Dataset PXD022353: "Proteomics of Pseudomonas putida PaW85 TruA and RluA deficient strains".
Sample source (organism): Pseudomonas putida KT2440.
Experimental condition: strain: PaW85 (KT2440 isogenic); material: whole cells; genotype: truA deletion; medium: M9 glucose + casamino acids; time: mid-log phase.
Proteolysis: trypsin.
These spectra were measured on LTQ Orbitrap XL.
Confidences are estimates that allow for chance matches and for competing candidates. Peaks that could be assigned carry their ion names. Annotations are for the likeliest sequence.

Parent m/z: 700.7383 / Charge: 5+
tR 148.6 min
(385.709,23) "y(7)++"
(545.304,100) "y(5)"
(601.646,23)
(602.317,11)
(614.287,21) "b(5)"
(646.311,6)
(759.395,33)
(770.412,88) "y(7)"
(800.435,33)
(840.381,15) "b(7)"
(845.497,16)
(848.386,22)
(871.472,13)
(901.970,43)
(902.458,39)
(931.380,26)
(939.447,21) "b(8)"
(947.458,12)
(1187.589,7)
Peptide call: LRDDNPEVLNNQSSYEIAAAEAEEAPQPTATR
Confidence: possible
Observed mass: 3498.655 Da